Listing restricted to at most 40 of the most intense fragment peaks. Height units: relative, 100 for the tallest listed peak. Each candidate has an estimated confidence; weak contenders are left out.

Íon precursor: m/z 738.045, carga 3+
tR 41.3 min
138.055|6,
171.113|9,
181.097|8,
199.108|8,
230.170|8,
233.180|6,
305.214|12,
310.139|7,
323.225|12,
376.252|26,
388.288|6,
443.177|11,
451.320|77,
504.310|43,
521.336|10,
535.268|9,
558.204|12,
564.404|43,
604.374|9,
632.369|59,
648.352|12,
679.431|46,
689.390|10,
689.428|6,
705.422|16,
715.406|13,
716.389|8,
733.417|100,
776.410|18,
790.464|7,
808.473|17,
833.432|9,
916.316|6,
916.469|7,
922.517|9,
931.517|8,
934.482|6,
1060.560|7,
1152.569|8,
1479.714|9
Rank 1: (tmtpro)-AQQTPTEDDNEDLK(tmtpro)
Conf.: high, 99%
Next best: none
Modifications: a TMTpro tag on the N-terminus and a TMTpro tag on K14
Formula: C80[13C]14H152N20[15N]4O36
Bonds covered: 11 of 13
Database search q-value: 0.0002
Protein's organism: Rattus norvegicus
Peak labels:
internal TP-CO	171.113
internal TP-H2O	181.097
internal TP	199.108
tag ion	305.214
b1+	376.252
internal PTED	443.177
y1+	451.320
b2+	504.310
internal PTEDD	558.204
y2+	564.404
a3+	604.374
b3+	632.369
y3+	679.431
a4+	705.422
b4-H2O+	715.406
b4-NH3+	716.389
b4+	733.417
y4-H2O+	790.464
y4+	808.473
y5+	922.517
b6+	931.517
b7+	1060.560
y7+	1152.569
y10+	1479.714

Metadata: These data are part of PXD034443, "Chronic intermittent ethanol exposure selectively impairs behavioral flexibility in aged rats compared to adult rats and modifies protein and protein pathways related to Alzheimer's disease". The specimen is from Rattus norvegicus. Conditions of this sample: material: hippocampus; time: aged (70 weeks old at start); tmt mix: ethanol gavage and water gavage rats; fraction: 9. Proteolysis was carried out with trypsin. MS used: Q Exactive HF.